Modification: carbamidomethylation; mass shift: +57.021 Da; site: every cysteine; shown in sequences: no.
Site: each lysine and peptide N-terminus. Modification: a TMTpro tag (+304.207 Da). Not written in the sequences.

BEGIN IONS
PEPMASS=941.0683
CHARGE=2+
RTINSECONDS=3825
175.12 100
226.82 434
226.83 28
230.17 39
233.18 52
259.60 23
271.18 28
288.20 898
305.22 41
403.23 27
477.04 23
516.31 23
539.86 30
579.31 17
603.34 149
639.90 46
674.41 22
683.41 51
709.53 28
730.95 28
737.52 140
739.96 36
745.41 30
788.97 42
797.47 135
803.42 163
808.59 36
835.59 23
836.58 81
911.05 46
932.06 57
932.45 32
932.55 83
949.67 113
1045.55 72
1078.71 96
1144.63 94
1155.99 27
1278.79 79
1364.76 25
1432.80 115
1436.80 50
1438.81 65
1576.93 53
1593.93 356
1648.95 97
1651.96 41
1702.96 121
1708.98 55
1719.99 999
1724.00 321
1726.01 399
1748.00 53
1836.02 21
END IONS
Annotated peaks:
m/z 175.12: y1 +R
m/z 288.20: y2 +L
m/z 403.23: y3 +D
m/z 516.31: y4 +L
m/z 603.34: y5 +S
m/z 803.42: y7 +AE
m/z 1045.55: y9 +IE
m/z 1144.63: y10 +V
m/z 737.52: b1 +K
m/z 836.58: b2 +V
m/z 949.67: b3 +I
m/z 1078.71: b4 +E
m/z 1278.79: b6 +AE
m/z 639.90: b6 2+
m/z 683.41: b7 2+ +S
m/z 739.96: b8 2+ +L
m/z 1593.93: b9 +D
m/z 797.47: b9 2+
m/z 271.18: y2-NH3
m/z 674.41: b7-H2O 2+
m/z 730.95: b8-H2O 2+
m/z 709.53: a1
m/z 808.59: a2
m/z 932.06: precursor-H2O 2+
m/z 932.55: precursor-NH3 2+
m/z 305.22: tag ion
Leading candidate: KVIEAESLDLR (99%)
Mods: only the fixed ones
Explained intensity: 48%
Cleavages seen: 9 of 10
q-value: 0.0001
Neutral mass: 1880.122 Da

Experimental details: Cleavage enzyme: trypsin. Acquisition instrument: Orbitrap Fusion Lumos.